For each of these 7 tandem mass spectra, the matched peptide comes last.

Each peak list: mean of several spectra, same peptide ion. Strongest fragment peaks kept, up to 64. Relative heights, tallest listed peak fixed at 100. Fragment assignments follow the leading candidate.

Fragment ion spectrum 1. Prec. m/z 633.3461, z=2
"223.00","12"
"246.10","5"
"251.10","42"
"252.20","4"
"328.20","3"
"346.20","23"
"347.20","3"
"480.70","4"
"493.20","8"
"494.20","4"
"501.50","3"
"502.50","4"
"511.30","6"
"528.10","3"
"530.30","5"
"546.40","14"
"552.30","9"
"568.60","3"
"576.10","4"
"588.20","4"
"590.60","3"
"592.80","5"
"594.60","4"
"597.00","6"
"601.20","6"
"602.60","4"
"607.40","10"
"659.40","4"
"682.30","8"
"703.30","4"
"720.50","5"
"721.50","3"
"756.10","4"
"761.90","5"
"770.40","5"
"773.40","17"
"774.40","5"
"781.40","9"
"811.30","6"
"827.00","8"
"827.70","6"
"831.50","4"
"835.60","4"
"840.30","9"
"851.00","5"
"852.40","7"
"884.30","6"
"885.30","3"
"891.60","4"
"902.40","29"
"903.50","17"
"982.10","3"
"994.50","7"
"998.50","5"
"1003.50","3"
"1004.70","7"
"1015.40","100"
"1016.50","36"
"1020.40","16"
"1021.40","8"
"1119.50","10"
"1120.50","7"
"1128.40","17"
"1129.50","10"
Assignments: 246.10: y(2) +VK | 546.40: y(5) +GNE | 659.40: y(6) +L | 773.40: y(7) +N | 902.40: y(8) +E | 1015.40: y(9) +L | 1128.40: y(10) +L | 251.10: b(2) +HL | 493.20: b(4) +LE | 607.40: b(5) +N | 1020.40: b(9) | 1119.50: b(10) +V | 884.30: y(8)-H2O | 998.50: y(9)-NH3 | 346.20: b(3)-H2O | 703.30: b(6)-NH3 | 1003.50: b(9)-NH3 | 223.00: a(2) | 774.40: y(7) M+1 | 903.50: y(8) M+1 | 1016.50: y(9) M+1 | 1021.40: b(9) M+1 | 1120.50: b(10) M+1 | 1129.50: y(10) M+1
Rank 1: HLLENLGNEVK - very high, 99%
Elemental formula: C55H92N16O18

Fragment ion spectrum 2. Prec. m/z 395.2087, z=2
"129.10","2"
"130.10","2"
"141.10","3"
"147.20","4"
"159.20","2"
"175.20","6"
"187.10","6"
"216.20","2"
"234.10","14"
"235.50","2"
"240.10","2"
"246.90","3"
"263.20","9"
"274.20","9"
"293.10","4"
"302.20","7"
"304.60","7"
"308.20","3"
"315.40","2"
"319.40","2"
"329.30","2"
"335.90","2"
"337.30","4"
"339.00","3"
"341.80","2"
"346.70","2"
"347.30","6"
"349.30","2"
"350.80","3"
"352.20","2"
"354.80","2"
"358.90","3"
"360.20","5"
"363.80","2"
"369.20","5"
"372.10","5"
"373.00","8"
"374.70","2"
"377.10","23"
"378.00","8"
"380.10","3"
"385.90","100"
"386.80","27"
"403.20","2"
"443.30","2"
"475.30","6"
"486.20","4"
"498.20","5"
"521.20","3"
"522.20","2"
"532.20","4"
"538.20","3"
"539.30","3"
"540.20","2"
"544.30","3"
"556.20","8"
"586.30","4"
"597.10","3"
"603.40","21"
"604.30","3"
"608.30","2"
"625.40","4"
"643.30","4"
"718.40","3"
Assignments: 147.20: y(1) +K | 234.10: y(2) +S | 347.30: y(3) +L | 475.30: y(4) +Q | 603.40: y(5) +Q | 718.40: y(6) +D | 187.10: b(2) +AD | 443.30: b(4) +QQ | 556.20: b(5) +L | 643.30: b(6) +S | 129.10: y(1)-H2O | 216.20: y(2)-H2O | 586.30: y(5)-NH3 | 538.20: b(5)-H2O | 625.40: b(6)-H2O | 385.90: precursor-H2O(2+) | 604.30: y(5) M+1
Rank 1: ADQQLSK - very high, 99%
Elemental formula: C32H56N10O13

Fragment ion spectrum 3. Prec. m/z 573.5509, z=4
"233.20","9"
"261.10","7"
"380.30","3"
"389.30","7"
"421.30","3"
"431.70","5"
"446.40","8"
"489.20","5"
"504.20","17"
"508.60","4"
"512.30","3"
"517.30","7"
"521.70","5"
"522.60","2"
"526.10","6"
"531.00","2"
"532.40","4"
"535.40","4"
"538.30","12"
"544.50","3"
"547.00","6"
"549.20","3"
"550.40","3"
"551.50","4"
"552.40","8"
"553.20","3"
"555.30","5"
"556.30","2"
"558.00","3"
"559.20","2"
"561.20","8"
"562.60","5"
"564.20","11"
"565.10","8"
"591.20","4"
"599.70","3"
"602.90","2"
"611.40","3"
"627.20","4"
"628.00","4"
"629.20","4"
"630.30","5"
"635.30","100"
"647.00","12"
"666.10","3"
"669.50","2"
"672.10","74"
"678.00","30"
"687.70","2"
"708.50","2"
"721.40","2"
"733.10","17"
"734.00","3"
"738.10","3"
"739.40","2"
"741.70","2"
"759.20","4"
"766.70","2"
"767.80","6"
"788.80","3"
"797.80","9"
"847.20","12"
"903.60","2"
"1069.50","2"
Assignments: 647.00: y(11)(2+) | 733.10: y(13)(2+) +GD | 797.80: y(14)(2+) +E | 847.20: y(15)(2+) +V | 903.60: y(16)(2+) +I | 635.30: y(17)(3+) +P | 678.00: y(18)(3+) +Q | 261.10: b(2) +FI | 389.30: b(3) +Q | 233.20: a(2) | 672.10: y(18)-H2O(3+) or y(18)-NH3(3+)
Rank 1: FIQPIVEGDIHPADYAQLHK - high, 90%
Elemental formula: C106H159N27O30

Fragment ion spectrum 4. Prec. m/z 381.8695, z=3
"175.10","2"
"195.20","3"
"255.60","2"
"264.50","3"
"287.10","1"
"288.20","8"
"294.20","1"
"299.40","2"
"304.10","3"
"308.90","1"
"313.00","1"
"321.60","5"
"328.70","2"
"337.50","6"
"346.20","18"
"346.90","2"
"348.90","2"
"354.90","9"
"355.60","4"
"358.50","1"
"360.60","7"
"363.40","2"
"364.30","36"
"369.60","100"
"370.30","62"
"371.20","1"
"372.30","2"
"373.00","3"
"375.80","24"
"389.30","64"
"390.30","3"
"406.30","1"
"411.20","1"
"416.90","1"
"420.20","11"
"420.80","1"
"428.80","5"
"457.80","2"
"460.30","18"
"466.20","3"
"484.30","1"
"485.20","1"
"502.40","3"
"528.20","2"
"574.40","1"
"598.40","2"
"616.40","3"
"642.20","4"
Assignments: 175.10: y(1) +R | 288.20: y(2) +L | 389.30: y(3) +T | 502.40: y(4) +L | 616.40: y(5) +N | 642.20: b(6) | 321.60: b(6)(2+) | 428.80: b(8)(2+) +LT | 372.30: y(3)-NH3 | 255.60: b(5)-H2O(2+) | 375.80: precursor-H2O(3+) | 390.30: y(3) M+1
Rank 1: GHVSM[+15.9949]NLTLR - very high, 99%
Elemental formula: C47H82N16O15S

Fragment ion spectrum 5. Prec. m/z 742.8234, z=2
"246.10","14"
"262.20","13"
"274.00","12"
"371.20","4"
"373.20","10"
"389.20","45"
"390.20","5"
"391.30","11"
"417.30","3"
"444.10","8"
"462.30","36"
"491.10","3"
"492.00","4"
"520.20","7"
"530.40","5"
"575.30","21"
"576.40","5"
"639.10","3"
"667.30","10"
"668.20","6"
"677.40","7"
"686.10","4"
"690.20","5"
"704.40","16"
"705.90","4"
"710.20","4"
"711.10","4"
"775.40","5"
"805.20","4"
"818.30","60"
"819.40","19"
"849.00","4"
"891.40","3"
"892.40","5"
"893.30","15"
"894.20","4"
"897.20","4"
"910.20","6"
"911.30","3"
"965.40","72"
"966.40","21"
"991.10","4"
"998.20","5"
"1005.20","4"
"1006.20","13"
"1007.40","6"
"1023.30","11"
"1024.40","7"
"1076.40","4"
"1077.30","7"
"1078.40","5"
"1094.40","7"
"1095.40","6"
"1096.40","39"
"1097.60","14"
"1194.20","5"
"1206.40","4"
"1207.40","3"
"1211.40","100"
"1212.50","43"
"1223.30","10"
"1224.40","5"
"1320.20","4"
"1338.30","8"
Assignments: 262.20: y(2) +DK | 391.30: y(3) +E | 462.30: y(4) +A | 575.30: y(5) +I | 704.40: y(6) +E | 818.30: y(7) +N | 965.40: y(8) +F | 1096.40: y(9) +M | 1211.40: y(10) +D | 274.00: b(2) +C[+57.0215]L | 389.20: b(3) +D | 520.20: b(4) +M | 667.30: b(5) +F | 910.20: b(7) +NE | 1023.30: b(8) +I | 1094.40: b(9) +A | 1223.30: b(10) +E | 1338.30: b(11) +D | 373.20: y(3)-H2O | 444.10: y(4)-H2O | 371.20: b(3)-H2O | 892.40: b(7)-H2O | 893.30: b(7)-NH3 | 1006.20: b(8)-NH3 | 1076.40: b(9)-H2O | 1077.30: b(9)-NH3 | 1206.40: b(10)-NH3 | 246.10: a(2) | 492.00: a(4) | 639.10: a(5) | 390.20: b(3) M+1 | 576.40: y(5) M+1 | 819.40: y(7) M+1 | 894.20: b(7)-NH3 M+1 | 911.30: b(7) M+1 | 966.40: y(8) M+1 | 1024.40: b(8) M+1 | 1095.40: b(9) M+1 | 1097.60: y(9) M+1 | 1207.40: b(10)-NH3 M+1 | 1212.50: y(10) M+1 | 1224.40: b(10) M+1
Rank 1: C[+57.0215]LDMFNEIAEDK - very high, 99%
Elemental formula: C62H97N15O23S2

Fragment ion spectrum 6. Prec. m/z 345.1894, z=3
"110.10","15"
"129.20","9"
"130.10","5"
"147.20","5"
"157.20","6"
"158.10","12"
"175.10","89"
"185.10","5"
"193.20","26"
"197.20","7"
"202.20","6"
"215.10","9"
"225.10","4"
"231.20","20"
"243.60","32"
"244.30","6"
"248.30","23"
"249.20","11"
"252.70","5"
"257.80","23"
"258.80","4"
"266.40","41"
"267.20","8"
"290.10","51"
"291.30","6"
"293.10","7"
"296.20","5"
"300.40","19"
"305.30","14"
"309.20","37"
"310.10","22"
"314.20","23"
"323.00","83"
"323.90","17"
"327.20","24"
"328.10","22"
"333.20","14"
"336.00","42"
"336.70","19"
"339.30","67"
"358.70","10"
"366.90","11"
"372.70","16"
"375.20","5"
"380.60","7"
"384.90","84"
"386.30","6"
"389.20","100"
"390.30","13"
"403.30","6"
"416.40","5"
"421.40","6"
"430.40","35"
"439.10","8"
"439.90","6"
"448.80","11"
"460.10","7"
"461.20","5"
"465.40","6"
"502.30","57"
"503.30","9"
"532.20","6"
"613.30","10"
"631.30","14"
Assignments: 175.10: y(1) +R | 290.10: y(2) +D | 389.20: y(3) +V | 502.30: y(4) +L | 631.30: y(5) +E | 384.90: y(6)(2+) +H | 448.80: y(7)(2+) +K | 403.30: b(3) +HKH | 202.20: b(3)(2+) | 532.20: b(4) +E | 266.40: b(4)(2+) | 323.00: b(5)(2+) +L | 372.70: b(6)(2+) +V | 430.40: b(7)(2+) +D | 158.10: y(1)-NH3 | 613.30: y(5)-H2O | 257.80: b(4)-H2O(2+) | 314.20: b(5)-H2O(2+) | 375.20: a(3) | 339.30: precursor-H2O(3+) | 110.10: imm H | 390.30: y(3) M+1 | 503.30: y(4) M+1
Rank 1: HKHELVDR - very high, 99%
Elemental formula: C44H72N16O13

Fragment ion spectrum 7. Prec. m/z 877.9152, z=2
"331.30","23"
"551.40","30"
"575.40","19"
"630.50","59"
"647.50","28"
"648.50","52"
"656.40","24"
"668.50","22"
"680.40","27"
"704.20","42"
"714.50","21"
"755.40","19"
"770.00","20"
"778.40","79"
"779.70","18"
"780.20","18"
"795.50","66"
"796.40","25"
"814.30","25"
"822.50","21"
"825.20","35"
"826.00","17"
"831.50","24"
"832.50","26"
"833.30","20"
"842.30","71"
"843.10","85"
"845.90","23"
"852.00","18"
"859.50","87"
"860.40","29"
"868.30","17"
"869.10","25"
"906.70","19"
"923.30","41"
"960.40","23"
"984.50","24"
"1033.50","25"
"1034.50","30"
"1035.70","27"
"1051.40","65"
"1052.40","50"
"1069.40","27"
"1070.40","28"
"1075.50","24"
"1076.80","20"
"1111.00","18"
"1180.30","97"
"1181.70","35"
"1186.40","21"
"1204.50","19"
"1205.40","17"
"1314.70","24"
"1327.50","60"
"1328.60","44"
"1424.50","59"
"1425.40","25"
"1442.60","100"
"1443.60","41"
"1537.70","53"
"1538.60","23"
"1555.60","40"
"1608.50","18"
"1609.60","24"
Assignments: 331.30: y(3) +LAK | 551.40: y(5) +GY | 680.40: y(6) +E | 795.50: y(7) +D | 923.30: y(8) +Q | 1051.40: y(9) +Q | 1180.30: y(10) +E | 1327.50: y(11) +F | 1442.60: y(12) +D | 1555.60: y(13) +I | 778.40: y(13)(2+) | 842.30: y(14)(2+) +Q | 575.40: b(5) | 704.20: b(6) +E | 832.50: b(7) +Q | 960.40: b(8) +Q | 1075.50: b(9) +D | 1204.50: b(10) +E | 1424.50: b(12) +GY | 1537.70: b(13) +L | 1608.50: b(14) +A | 814.30: b(7)-H2O | 1186.40: b(10)-H2O | 869.10: precursor-H2O(2+) | 796.40: y(7) M+1 | 1052.40: y(9) M+1 | 1205.40: b(10) M+1 | 1328.60: y(11) M+1 | 1425.40: b(12) M+1 | 1443.60: y(12) M+1 | 1538.60: b(13) M+1
Rank 1: AQIDFEQQDEGYLAK - very high, 99%
Elemental formula: C77H115N19O28

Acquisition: Derived from Schizosaccharomyces pombe. The method of fragmentation was CID. MS2 resolution: low (0.5 m/z tolerance).